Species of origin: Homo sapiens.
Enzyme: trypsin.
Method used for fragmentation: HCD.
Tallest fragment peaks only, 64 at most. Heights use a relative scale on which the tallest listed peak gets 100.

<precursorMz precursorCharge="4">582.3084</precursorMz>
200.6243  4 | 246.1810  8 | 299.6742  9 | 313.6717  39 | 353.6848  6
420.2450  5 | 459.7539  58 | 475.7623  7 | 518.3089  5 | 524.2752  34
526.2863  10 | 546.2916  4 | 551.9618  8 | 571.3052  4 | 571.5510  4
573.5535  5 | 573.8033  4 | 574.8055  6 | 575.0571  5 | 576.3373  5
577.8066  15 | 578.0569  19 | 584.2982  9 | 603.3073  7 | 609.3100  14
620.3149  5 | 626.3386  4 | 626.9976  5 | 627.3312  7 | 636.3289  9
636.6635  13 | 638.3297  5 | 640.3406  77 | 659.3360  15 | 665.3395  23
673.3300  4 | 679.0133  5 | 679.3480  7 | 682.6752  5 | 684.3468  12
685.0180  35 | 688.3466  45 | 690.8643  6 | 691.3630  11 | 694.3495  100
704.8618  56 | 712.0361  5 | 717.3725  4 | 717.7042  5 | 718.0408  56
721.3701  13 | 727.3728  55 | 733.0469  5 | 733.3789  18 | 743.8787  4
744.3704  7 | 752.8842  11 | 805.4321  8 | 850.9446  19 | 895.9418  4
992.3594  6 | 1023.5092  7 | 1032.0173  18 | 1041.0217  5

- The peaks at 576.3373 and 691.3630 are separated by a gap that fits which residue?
  The interval measures 115.0257 and matches aspartate (D), residue mass 115.0269.

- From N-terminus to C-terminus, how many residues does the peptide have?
  Peptide length = 21 residues.

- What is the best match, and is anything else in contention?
  SRRPEPVQTLDEARDGVSSVK - 0.99

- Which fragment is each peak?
  200.6243 b3(2+) | 246.1810 y2 | 313.6717 b5(2+) | 353.6848 b6-NH3(2+) | 420.2450 y4 | 459.7539 y9(2+) | 475.7623 b8(2+) | 524.2752 y10(2+) | 526.2863 b9(2+) | 576.3373 y6 | 577.8066 parent-H2O(4+) | 578.0569 parent-NH3(4+) | 584.2982 b15(3+) | 603.3073 b16(3+) | 609.3100 b5-NH3 | 626.3386 b5 | 636.3289 b17(3+) | 636.6635 b17(3+) 13C | 638.3297 y12(2+) | 640.3406 b11(2+) | 665.3395 b18(3+) | 691.3630 y7 | 694.3495 b19(3+) | 704.8618 b12(2+) | 727.3728 b20(3+) | 743.8787 y14-H2O(2+) | 744.3704 y14-NH3(2+) | 752.8842 y14(2+) | 805.4321 b7-NH3 | 850.9446 y16(2+) | 895.9418 b16-NH3(2+) | 1032.0173 b19-H2O(2+) | 1041.0217 b19(2+)

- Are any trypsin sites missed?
  Yes: after R2 and R14 (2 in all).

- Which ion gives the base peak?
  The ion at m/z 694.3495 is b19(3+), corresponding to the first 19 residues (SRRPEPVQTLDEARDGVSS), charge 3+.

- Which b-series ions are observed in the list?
  b3, b5, b8, b9, b11, b12, b15, b16, b17, b18, b19 and b20.